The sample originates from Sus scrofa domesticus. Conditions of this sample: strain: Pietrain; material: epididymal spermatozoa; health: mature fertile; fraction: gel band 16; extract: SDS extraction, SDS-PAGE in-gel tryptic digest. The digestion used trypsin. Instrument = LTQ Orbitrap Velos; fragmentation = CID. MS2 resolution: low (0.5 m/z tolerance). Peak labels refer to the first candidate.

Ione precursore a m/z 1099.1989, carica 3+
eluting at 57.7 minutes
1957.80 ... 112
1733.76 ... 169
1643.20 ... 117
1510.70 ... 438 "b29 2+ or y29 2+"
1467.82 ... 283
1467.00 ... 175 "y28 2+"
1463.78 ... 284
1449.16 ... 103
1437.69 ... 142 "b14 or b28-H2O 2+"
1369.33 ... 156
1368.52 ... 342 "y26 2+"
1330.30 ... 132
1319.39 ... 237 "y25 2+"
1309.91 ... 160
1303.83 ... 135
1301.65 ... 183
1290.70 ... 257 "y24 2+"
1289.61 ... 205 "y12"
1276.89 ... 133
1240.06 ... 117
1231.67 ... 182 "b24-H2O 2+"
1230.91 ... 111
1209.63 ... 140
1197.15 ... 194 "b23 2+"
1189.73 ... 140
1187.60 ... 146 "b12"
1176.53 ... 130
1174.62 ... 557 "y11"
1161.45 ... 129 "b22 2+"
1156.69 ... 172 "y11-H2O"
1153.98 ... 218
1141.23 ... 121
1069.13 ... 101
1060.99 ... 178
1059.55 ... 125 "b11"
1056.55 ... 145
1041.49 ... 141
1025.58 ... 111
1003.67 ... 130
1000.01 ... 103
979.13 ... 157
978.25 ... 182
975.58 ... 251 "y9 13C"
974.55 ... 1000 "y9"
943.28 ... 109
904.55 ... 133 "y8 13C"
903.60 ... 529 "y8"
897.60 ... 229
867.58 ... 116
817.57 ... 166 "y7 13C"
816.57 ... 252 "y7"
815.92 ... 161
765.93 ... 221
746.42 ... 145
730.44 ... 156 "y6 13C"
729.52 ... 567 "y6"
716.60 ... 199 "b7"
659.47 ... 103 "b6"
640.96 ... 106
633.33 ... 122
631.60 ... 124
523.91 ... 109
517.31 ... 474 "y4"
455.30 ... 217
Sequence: YLSPVVGGSQAQHLDN(deam)PELDAEASSPDLQTR - possible, 45%; alternatively YLSPVVGGSQAQHLDNPELDAEASSPDLQTR as its M+1 isotope - unlikely, 30%; alternatively YLSPVVGGSQ(deam)AQHLDNPELDAEASSPDLQTR - unlikely, 15%
Neutral mass: 3294.575 Da